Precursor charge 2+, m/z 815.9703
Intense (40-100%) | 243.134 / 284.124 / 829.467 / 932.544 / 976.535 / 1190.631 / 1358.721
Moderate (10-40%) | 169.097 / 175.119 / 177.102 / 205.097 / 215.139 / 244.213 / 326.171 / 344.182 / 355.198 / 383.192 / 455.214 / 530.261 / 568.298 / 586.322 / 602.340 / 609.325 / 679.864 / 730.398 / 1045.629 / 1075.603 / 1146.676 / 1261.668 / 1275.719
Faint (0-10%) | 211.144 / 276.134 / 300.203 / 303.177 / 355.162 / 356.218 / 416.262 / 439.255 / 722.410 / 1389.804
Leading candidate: IEIETIPLIFDSLK
Confidence: 99%
PTMs: none | Formula: C77H127N15O23 | Calculated monoisotopic mass: 1629.9229 Da | Precursor error: +1.9 ppm | Intensity explained: 32% | Protein match: Sec7 domain protein (EHI_048270, C4M4B7) | Protein positions: 1037-1050 | Precursor neutral mass: 1629.926 Da | Order not shown by the fragments: I1-E2, P7-L8, F10-K14
Assignments:
* 609.325 = y5+
* 722.410 = y6+
* 932.544 = y8+
* 1045.629 = y9+
* 1146.676 = y10+
* 1275.719 = y11+
* 243.134 = b2+
* 356.218 = b3+
* 568.298 = b5-H2O+
* 215.139 = a2+
* 326.171 = IET-H2O internal
* 344.182 = IET internal
* 586.322 = PLIFD internal

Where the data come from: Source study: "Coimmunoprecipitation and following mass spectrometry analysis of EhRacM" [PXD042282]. Source organism: Entamoeba histolytica HM-1:IMSS. Sample details: strain: HM-1:IMSS; material: trophozoites; genotype: empty vector (pEhEx-HA mock); treatment: DSP crosslinking; medium: BIS medium; extract: anti-HA co-immunoprecipitation eluate. Enzyme used for proteolysis: trypsin. The data come from Orbitrap Fusion Lumos.